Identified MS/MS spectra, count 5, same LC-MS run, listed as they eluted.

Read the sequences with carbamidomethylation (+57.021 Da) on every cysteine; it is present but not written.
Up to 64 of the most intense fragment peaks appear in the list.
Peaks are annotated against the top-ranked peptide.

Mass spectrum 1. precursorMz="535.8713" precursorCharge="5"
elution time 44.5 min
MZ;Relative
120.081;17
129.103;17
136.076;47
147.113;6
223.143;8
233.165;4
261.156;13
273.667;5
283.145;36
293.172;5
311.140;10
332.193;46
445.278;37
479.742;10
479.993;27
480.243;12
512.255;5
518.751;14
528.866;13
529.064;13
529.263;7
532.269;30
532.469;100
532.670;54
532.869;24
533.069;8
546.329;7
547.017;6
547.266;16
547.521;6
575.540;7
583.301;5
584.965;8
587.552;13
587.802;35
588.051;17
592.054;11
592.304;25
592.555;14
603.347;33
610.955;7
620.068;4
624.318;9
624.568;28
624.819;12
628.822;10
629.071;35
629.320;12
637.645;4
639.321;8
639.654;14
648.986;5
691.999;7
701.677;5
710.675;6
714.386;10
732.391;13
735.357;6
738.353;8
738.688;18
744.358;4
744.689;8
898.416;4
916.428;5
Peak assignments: 147.113: y1; 261.156: y2; 332.193: y3; 445.278: y4; 223.143: y4^2; 546.329: y5; 273.667: y5^2; 603.347: y6; 732.391: y7; 311.140: b2; 610.955: b15^3; 710.675: b18^3; 744.358: b19^3; 129.103: y1-H2O; 293.172: y6-H2O^2; 714.386: y7-H2O; 283.145: a2; 532.269: precursor-H2O^5; 532.469: precursor-NH3^5; 120.081: imm(F); 136.076: imm(Y); 532.670: precursor-NH3^5 13C; 532.869: precursor-NH3^5 13C2; 533.069: precursor-NH3^5 13C3; 744.689: b19^3 13C
Leading candidate: YFGKNDDDKLTEKEFIEGTLANK
Confidence: 90%
Precursor mass error: +2.8 ppm
Explained intensity: 54%
Source protein: Recoverin (RCVRN, P35243)
Measured neutral mass: 2674.320 Da
Residues whose order the peaks leave open: Y1-F2, G3-F15

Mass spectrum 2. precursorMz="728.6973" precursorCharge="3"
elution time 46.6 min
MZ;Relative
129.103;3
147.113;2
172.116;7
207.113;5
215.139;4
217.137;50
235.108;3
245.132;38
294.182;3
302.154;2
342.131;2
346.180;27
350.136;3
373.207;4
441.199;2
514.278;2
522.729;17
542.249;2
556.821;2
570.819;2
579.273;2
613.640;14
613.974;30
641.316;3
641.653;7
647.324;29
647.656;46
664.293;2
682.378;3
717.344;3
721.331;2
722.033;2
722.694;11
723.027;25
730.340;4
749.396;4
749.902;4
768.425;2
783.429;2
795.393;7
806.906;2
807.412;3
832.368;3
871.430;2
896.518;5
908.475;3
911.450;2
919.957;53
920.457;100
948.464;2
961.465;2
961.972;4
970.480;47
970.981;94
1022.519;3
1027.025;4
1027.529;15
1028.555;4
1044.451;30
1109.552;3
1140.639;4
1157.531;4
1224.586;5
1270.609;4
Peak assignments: 147.113: y1; 373.207: y3; 717.344: y6; 832.368: y7; 1044.451: y9; 522.729: y9^2; 1157.531: y10; 579.273: y10^2; 1270.609: y11; 749.396: y13^2; 806.906: y14^2; 871.430: y15^2; 919.957: y16^2; 613.640: y16^3; 970.480: y17^2; 647.324: y17^3; 1027.025: y18^2; 245.132: b2; 346.180: b3; 514.278: b9^2; 1140.639: b10; 570.819: b10^2; 129.103: y1-H2O; 911.450: y16-NH3^2; 961.465: y17-H2O^2; 961.972: y17-NH3^2; 217.137: a2; 722.694: precursor-H2O^3; 723.027: precursor-NH3^3; 215.139: int IT; 342.131: int PED; 441.199: int PEDV; 682.378: int PEDVKL; 613.974: y16^3 13C; 647.656: y17^3 13C; 749.902: y13^2 13C; 807.412: y14^2 13C; 920.457: y16^2 13C; 970.981: y17^2 13C
Leading candidate: MITPEDVKLLPDDENTPEK
Confidence: 99%
Precursor mass error: +1.5 ppm
Explained intensity: 88%
Source protein: Recoverin (RCVRN, P35243)
Measured neutral mass: 2183.070 Da
Residues whose order the peaks leave open: V7-K8, P11-D12, E14-T16, P17-E18

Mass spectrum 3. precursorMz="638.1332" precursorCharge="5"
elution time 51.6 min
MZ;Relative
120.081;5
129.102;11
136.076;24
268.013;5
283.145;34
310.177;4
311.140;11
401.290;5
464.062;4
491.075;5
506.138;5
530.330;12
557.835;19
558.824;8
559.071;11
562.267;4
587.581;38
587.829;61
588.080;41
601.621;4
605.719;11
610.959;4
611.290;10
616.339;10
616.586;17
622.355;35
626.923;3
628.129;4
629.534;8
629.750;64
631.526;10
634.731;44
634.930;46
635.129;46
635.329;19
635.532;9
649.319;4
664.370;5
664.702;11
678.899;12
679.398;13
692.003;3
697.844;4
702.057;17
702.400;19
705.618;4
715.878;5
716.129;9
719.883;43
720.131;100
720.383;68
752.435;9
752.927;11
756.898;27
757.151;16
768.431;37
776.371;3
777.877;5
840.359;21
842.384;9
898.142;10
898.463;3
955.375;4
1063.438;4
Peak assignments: 401.290: y3; 530.330: y4; 557.835: y10^2; 622.355: y11^2; 678.899: y12^2; 752.435: y13^2; 664.370: y17^3; 702.057: y18^3; 311.140: b2; 840.359: b7; 955.375: b8; 649.319: b11^2; 777.877: b13^2; 610.959: b15^3; 283.145: a2; 634.731: precursor-NH3^5; 120.081: imm(F); 136.076: imm(Y); 634.930: precursor-NH3^5 13C; 635.129: precursor-NH3^5 13C2; 635.329: precursor-NH3^5 13C3; 664.702: y17^3 13C; 679.398: y12^2 13C
Leading candidate: YFGKNDDDKLTEKEFIEGTLANKEILR
Confidence: 99%
Precursor mass error: +1.6 ppm
Explained intensity: 36%
Source protein: Recoverin (RCVRN, P35243)
Measured neutral mass: 3185.630 Da
Residues whose order the peaks leave open: Y1-F2, G3-D7, E12-K13, G18-K23, I25-R27

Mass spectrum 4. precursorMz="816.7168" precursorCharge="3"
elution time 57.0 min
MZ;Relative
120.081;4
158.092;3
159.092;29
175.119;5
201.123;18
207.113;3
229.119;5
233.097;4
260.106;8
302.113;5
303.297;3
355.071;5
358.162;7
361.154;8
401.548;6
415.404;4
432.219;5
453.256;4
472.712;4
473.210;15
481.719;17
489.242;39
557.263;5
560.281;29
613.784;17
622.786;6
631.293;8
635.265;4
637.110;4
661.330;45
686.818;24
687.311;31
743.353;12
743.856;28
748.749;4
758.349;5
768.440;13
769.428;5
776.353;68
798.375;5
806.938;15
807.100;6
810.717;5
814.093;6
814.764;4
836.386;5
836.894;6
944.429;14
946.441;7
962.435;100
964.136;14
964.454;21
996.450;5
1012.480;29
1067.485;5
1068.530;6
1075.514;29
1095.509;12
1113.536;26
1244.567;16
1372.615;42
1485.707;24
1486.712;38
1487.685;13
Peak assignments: 175.119: y1; 432.219: y3; 489.242: y4; 560.281: y5; 661.330: y6; 776.353: y7; 962.435: y8; 481.719: y8^2; 1075.514: y9; 229.119: b2; 358.162: b3; 1012.480: b9; 1113.536: b10; 557.263: b10^2; 1244.567: b11; 622.786: b11^2; 1372.615: b12; 686.818: b12^2; 1485.707: b13; 743.353: b13^2; 836.386: b14^2; 944.429: b16^2; 158.092: y1-NH3; 758.349: y7-H2O; 472.712: y8-H2O^2; 473.210: y8-NH3^2; 1095.509: b10-H2O; 613.784: b11-H2O^2; 201.123: a2; 810.717: precursor-NH3^3; 233.097: int TM; 260.106: int MQ; 302.113: int WD; 361.154: int TMQ; 120.081: imm(F); 159.092: imm(W); 743.856: b13^2 13C; 836.894: b14^2 13C; 1486.712: b13 13C
Leading candidate: DLEVDGHFVTMQIWDTAGQER selected as M+1
Confidence: 90%
Explained intensity: 79%
Source protein: Ras-related protein Rab-9A (RAB9A, P51151)
Measured neutral mass: 2447.129 Da (M+1 peak)
Residues whose order the peaks leave open: D1-L2, V4-V9, Q19-E20

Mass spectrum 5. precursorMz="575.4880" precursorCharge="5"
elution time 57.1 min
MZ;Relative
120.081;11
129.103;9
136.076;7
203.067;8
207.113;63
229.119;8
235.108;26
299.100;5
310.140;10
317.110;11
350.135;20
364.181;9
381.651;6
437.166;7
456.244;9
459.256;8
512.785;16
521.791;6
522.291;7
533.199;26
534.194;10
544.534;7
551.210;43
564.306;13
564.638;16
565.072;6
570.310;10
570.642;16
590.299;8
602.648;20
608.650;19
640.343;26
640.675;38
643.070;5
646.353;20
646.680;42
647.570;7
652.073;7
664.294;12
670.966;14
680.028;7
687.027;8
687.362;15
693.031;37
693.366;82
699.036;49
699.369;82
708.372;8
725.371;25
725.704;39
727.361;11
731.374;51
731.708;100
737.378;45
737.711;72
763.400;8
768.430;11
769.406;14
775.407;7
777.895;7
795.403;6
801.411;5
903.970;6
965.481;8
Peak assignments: 521.791: y10^2; 570.310: y15^3; 608.650: y16^3; 680.028: y18^3; 699.036: y19^3; 737.378: y20^3; 235.108: b2; 350.135: b3; 437.166: b4; 551.210: b5; 664.294: b6; 129.103: y1-H2O; 459.256: y5-H2O; 590.299: y6-H2O; 727.361: y7-H2O; 364.181: y7-H2O^2; 456.244: y9-H2O^2; 512.785: y10-H2O^2; 708.372: y13-H2O^2; 533.199: b5-H2O; 207.113: a2; 299.100: int DSN-H2O; 317.110: int DSN; 120.081: imm(F); 136.076: imm(Y); 522.291: y10^2 13C; 570.642: y15^3 13C; 699.369: y19^3 13C; 737.711: y20^3 13C
Leading candidate: SFDSNLDGTLDFKEYVIALHMTTAGK
Confidence: 90%
Precursor mass error: +2.9 ppm
Explained intensity: 47%
Source protein: Recoverin (RCVRN, P35243)
Measured neutral mass: 2872.404 Da
Residues whose order the peaks leave open: S1-F2, T9-L10, F12-V16, I17-K26

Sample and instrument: organism=Homo sapiens. Digested with trypsin. The fragmentation method was HCD.